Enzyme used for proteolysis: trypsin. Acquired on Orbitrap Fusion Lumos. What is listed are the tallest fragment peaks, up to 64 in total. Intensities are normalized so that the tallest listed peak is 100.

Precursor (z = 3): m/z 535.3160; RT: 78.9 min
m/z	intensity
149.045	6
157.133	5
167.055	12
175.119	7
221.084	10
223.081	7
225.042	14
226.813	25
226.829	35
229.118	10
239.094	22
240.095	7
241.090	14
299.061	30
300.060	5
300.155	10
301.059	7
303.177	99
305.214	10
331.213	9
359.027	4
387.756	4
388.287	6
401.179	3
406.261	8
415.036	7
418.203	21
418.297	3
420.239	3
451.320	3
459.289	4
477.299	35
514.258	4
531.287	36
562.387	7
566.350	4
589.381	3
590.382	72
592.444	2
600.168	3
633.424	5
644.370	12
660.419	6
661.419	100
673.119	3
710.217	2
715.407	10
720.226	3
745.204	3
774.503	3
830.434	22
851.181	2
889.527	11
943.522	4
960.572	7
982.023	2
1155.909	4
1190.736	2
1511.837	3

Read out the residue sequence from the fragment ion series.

The 3+ precursor ion, m/z 535.3160, has neutral mass 1602.926 Da.

y series from the C-terminal end, starting value H2O + H+ (19.018):
y1 175.119: +156.101 = R
y2 303.177: +128.058 = Q
y3 418.203: +115.026 = possibly D
y4 531.287: +113.084 = L/I
y5 644.370: +113.083 = L/I
y6 715.407: +71.037 = A
y7 830.434: +115.027 = D
y8 943.522: +113.088 = L/I
Step from the final y ion to the whole peptide (MH+): 660.41 = an unresolved gap

b ions read from the N-terminal end; the starting point is a proton (1.007):
b1 406.261: +405.254 = T with the terminal +304.21
b2 477.299: +71.038 = A
b3 590.382: +113.083 = L/I
b4 661.419: +71.037 = A
b5 774.503: +113.084 = L/I
b6 889.527: +115.024 = D
b7 960.572: +71.045 = A

Partial sequence: [TMTpro]-TALALDALL[115.026 Da]QR. I and L are not distinguished.

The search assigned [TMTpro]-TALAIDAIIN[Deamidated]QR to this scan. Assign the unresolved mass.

N[Deamidated] accounts for the 115.026 gap (calc. 115.027).
Calculated mass 1602.927 Da; observed 1602.926 Da.

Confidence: 0.95
Other contenders: [TMTpro]-TALAIDAIINQ[Deamidated]R (confidence 0.05)
Labelled peaks for the leading candidate: 175.119 -> y1, 229.118 -> internal ID, 300.155 -> internal AID, 303.177 -> y2, 305.214 -> tag ion, 401.179 -> y3-NH3, 406.261 -> b1, 418.203 -> y3, 459.289 -> b2-H2O, 477.299 -> b2, 514.258 -> y4-NH3, 531.287 -> y4, 562.387 -> a3, 590.382 -> b3, 633.424 -> a4, 644.370 -> y5, 661.419 -> b4, 715.407 -> y6, 774.503 -> b5, 830.434 -> y7, 889.527 -> b6, 943.522 -> y8, 960.572 -> b7